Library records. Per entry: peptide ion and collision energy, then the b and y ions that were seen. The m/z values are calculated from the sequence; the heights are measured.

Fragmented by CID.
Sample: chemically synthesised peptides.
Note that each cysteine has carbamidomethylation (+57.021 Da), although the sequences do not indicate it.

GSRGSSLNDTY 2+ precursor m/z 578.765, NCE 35
1012.469   0.3% = y9
975.449   15.3% = b10
874.401   20.3% = b9
856.368   2.8% = y8
799.347   0.3% = y7
759.374   14.6% = b8
712.315   2.4% = y6
645.331   16.2% = b7
625.283   1.7% = y5
550.254   2.4% = y10 2+
532.247   3.5% = b6
512.199   4.7% = y4
506.738   0.4% = y9 2+
488.228   100.0% = b10 2+
445.215   4.7% = b5
437.704   4.6% = b9 2+
398.156   2.8% = y3
380.191   4.1% = b8 2+
358.183   0.6% = b4
323.169   0.1% = b7 2+
301.162   1.7% = b3
283.129   11.5% = y2
223.111   0.1% = b5 2+
182.081   5.5% = y1

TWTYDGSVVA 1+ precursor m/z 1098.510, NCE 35
1009.463   100.0% = b9
997.463   0.6% = y9
910.394   79.0% = b8
811.383   20.6% = y8
811.326   20.6% = b7
724.294   6.5% = b6
667.272   12.5% = b5
552.245   0.4% = b4
547.272   5.3% = y6

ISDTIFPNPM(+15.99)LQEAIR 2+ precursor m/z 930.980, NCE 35
1686.841   3.7% = b15
1573.757   0.7% = b14
1502.720   1.1% = b13
1444.762   1.6% = y12
1373.677   1.2% = b12
1331.678   47.5% = y11
1245.618   1.7% = b11
1184.609   100.0% = y10
1132.534   0.8% = b10
1087.556   4.7% = y9
985.499   0.1% = b9
973.514   17.1% = y8
888.446   7.0% = b8
876.461   0.2% = y7
874.438   1.2% = y15 2+
830.922   1.8% = y14 2+
774.403   1.0% = b7
773.408   2.1% = y13 2+
729.425   2.6% = y6
722.884   1.8% = y12 2+
677.350   18.5% = b6
666.342   30.2% = y11 2+
616.341   3.8% = y5
592.808   3.6% = y10 2+
544.282   1.0% = y9 2+
530.282   9.2% = b5
488.283   1.9% = y4
487.260   1.1% = y8 2+
417.198   4.8% = b4
359.240   1.5% = y3
316.150   0.6% = b3
288.203   0.3% = y2

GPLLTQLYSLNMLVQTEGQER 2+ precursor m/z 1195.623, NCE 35
1959.026   1.6% = b18
1908.948   8.1% = y16
1902.004   25.9% = b17
1780.890   20.5% = y15
1772.962   3.4% = b16
1671.914   18.8% = b15
1667.806   59.4% = y14
1543.855   41.9% = b14
1504.742   93.5% = y13
1444.787   24.6% = b13
1417.710   29.1% = y12
1331.703   17.1% = b12
1304.626   97.3% = y11
1200.662   1.9% = b11
1190.583   2.0% = y10
1167.112   7.7% = y20 2+
1086.619   20.2% = b10
1062.044   7.9% = y18 2+
1059.543   56.0% = y9
1005.502   1.8% = y17 2+
973.535   9.3% = b9
946.459   90.9% = y8
886.503   25.2% = b8
847.390   100.0% = y7
834.406   0.6% = y14 2+
752.875   0.7% = y13 2+
723.440   14.9% = b7
719.332   53.5% = y6
709.359   1.6% = y12 2+
618.284   19.3% = y5
610.356   6.0% = b6
595.795   1.5% = y10 2+
489.242   28.0% = y4
482.297   6.9% = b5
432.220   1.4% = y3
381.250   1.4% = b4

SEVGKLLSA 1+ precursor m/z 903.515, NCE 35
816.483   0.5% = y8
814.467   55.2% = b8
727.435   100.0% = b7
687.440   16.0% = y7
614.351   45.1% = b6
588.372   11.6% = y6
531.350   3.4% = y5
501.267   13.0% = b5
403.255   0.1% = y4
373.172   3.9% = b4
316.150   2.5% = b3
290.171   0.1% = y3

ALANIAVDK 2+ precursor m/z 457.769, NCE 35
843.493   1.1% = y8
768.425   3.3% = b8
730.409   100.0% = y7
659.372   18.5% = y6
653.398   4.1% = b7
554.330   3.5% = b6
545.329   6.3% = y5
483.293   6.5% = b5
432.245   19.2% = y4
422.250   6.9% = y8 2+
370.208   3.5% = b4
365.708   3.7% = y7 2+
361.208   8.0% = y3
330.190   0.1% = y6 2+
273.168   0.1% = y5 2+
262.140   9.1% = y2
256.166   5.6% = b3
185.128   26.4% = b2
147.113   1.1% = y1

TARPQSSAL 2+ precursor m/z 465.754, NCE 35
829.453   0.3% = y8
799.406   31.5% = b8
758.416   7.7% = y7
728.369   24.9% = b7
641.337   7.9% = b6
602.314   16.1% = y6
554.305   10.4% = b5
505.262   0.4% = y5
415.230   0.6% = y8 2+
400.206   100.0% = b8 2+
379.711   0.9% = y7 2+
377.203   9.0% = y4
364.688   6.0% = b7 2+
329.193   18.2% = b3
321.172   1.0% = b6 2+
290.171   3.1% = y3
277.656   0.4% = b5 2+
203.139   12.8% = y2
173.092   2.6% = b2
132.102   1.2% = y1

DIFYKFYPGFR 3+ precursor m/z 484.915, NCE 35
1077.552   0.1% = y8
977.477   16.6% = b7
914.488   0.1% = y7
814.413   21.4% = b6
786.393   1.3% = y6
669.356   0.8% = y10 2+
667.345   2.4% = b5
639.325   2.4% = y5
566.279   1.0% = b9 2+
539.279   30.7% = y8 2+
539.250   30.7% = b4
537.768   2.9% = b8 2+
476.262   100.0% = y4
457.748   6.7% = y7 2+
407.710   2.0% = b6 2+
393.700   3.2% = y6 2+
379.209   14.1% = y3
376.187   8.0% = b3
322.187   2.1% = y2
320.166   5.4% = y5 2+
238.634   55.2% = y4 2+
229.118   57.5% = b2
190.108   0.1% = y3 2+
175.119   0.8% = y1

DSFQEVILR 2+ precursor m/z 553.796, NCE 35
991.557   0.1% = y8
932.472   27.1% = b8
904.525   12.9% = y7
819.388   34.3% = b7
757.457   57.3% = y6
706.304   37.1% = b6
629.398   70.2% = y5
607.236   24.1% = b5
500.355   47.2% = y4
496.282   6.7% = y8 2+
478.193   17.8% = b4
452.766   100.0% = y7 2+
401.287   77.9% = y3
379.232   5.7% = y6 2+
350.135   7.8% = b3
315.203   0.4% = y5 2+
288.203   60.3% = y2
203.066   4.3% = b2
175.119   17.1% = y1

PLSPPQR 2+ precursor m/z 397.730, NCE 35
697.399   6.7% = y6
620.340   0.7% = b6
584.315   100.0% = y5
497.283   32.8% = y4
400.230   0.8% = y3
349.203   0.2% = y6 2+
303.178   1.4% = y2
298.176   23.9% = b3
292.661   1.8% = y5 2+
249.145   1.8% = y4 2+
211.144   34.5% = b2
175.119   1.0% = y1